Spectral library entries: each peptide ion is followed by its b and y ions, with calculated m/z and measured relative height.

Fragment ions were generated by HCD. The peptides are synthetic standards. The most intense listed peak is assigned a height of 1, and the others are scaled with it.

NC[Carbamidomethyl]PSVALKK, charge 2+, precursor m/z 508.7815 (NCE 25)
742.482, 1.000 = y7
645.429, 0.020 = y6
459.329, 0.020 = y4
451.760, 0.130 = y8^2
371.745, 0.050 = y7^2
275.208, 0.020 = y2
275.081, 0.520 = b2
147.113, 0.030 = y1

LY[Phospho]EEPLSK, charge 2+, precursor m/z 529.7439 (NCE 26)
945.396, 0.930 = y7
912.375, 0.080 = b7
825.343, 0.150 = b6
712.259, 0.170 = b5
702.367, 1.000 = y6
615.206, 0.590 = b4
573.324, 0.230 = y5
486.164, 0.410 = b3
444.282, 0.860 = y4
357.121, 0.920 = b2
347.229, 0.070 = y3
234.145, 0.570 = y2
147.113, 0.280 = y1

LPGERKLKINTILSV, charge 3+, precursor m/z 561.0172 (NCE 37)
1363.842, 0.010 = b12
1250.758, 0.030 = b11
1149.710, 0.040 = b10
1035.667, 0.060 = b9
922.583, 0.080 = b8
794.488, 0.070 = b7
784.480, 0.020 = y14^2
782.483, 0.030 = b14^2
738.967, 0.090 = b13^2
707.443, 0.020 = y12^2
682.425, 0.480 = b12^2
681.404, 0.080 = b6
625.883, 0.690 = b11^2
575.359, 0.110 = b10^2
518.337, 0.100 = b9^2
461.795, 0.080 = b8^2
397.208, 0.020 = b4
318.202, 0.050 = y3
268.166, 0.020 = b3
211.144, 0.060 = b2
205.118, 1.000 = y2
118.086, 0.490 = y1

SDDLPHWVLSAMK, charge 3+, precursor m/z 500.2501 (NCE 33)
1068.566, 0.170 = y9
971.513, 0.200 = y8
834.454, 0.680 = y7
706.356, 0.180 = y12^2
648.842, 0.330 = y11^2
648.375, 0.300 = y6
591.329, 0.070 = y10^2
549.307, 0.270 = y5
534.787, 1.000 = y9^2
486.260, 0.640 = y8^2
436.222, 0.230 = y4
349.190, 0.110 = y3
318.093, 0.450 = b3
278.153, 0.230 = y2
203.066, 0.580 = b2
147.113, 0.410 = y1

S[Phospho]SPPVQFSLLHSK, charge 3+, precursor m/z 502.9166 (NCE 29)
1155.652, 0.040 = y10
1058.599, 0.030 = y9
959.531, 0.140 = y8
831.472, 0.220 = y7
684.404, 0.280 = y6
626.856, 1.000 = y11^2
597.372, 0.260 = y5
578.330, 0.580 = y10^2
529.803, 0.030 = y9^2
484.288, 0.310 = y4
371.204, 0.250 = y3
342.706, 0.080 = y6^2
299.190, 0.050 = y5^2
242.648, 0.040 = y4^2
234.145, 0.130 = y2
147.113, 0.090 = y1

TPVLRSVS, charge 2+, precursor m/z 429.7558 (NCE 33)
757.457, 0.300 = y7
753.462, 0.010 = b7
660.404, 1.000 = y6
654.393, 0.030 = b6
561.336, 0.880 = y5
448.251, 0.140 = y4
379.232, 0.600 = y7^2
327.700, 0.020 = b6^2
298.176, 0.040 = b3
284.184, 0.020 = b5^2
199.108, 0.120 = b2
106.050, 0.070 = y1

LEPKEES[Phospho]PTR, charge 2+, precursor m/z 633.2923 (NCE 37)
1023.451, 0.280 = y8
798.303, 0.230 = y6
669.260, 0.080 = y5
597.324, 0.040 = b5
540.218, 0.100 = y4
512.229, 1.000 = y8^2
373.219, 0.770 = y3
276.167, 0.030 = y2
243.134, 0.330 = b2
175.119, 0.200 = y1

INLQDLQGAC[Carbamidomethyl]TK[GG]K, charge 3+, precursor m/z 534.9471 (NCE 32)
1134.557, 0.150 = y9
1019.530, 0.070 = y8
906.446, 0.120 = y7
882.468, 0.050 = b8
778.388, 1.000 = y6
721.366, 0.210 = y5
697.388, 0.110 = b6
688.354, 0.080 = y11^2
650.329, 0.560 = y4
584.304, 0.400 = b5
490.298, 0.230 = y3
469.277, 0.100 = b4
389.251, 0.140 = y2
361.187, 0.050 = y5^2
341.218, 0.130 = b3
325.668, 0.090 = y4^2
228.134, 0.560 = b2
147.113, 0.210 = y1

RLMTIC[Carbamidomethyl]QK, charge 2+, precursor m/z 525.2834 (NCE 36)
903.454, 0.210 = b7
893.458, 0.030 = y7
780.374, 0.040 = y6
775.395, 0.550 = b6
649.334, 0.040 = y5
615.365, 1.000 = b5
548.286, 0.030 = y4
502.281, 0.640 = b4
435.202, 0.210 = y3
401.233, 0.120 = b3
388.201, 0.010 = b6^2
308.186, 0.020 = b5^2
275.171, 0.090 = y2
270.192, 0.040 = b2
251.644, 0.010 = b4^2
147.113, 0.300 = y1

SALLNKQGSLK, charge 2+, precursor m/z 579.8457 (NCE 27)
1012.579, 0.070 = b10
1000.615, 0.150 = y9
899.495, 0.070 = b9
887.531, 0.540 = y8
812.462, 0.030 = b8
774.447, 0.770 = y7
755.441, 0.050 = b7
660.404, 0.240 = y6
627.382, 0.020 = b6
536.330, 0.190 = y10^2
532.309, 0.190 = y5
500.811, 1.000 = y9^2
499.287, 0.050 = b5
450.251, 0.010 = b9^2
444.269, 0.350 = y8^2
404.250, 0.140 = y4
387.727, 0.060 = y7^2
385.245, 0.130 = b4
347.229, 0.040 = y3
272.160, 0.780 = b3
260.197, 0.090 = y2
159.076, 0.260 = b2
147.113, 0.270 = y1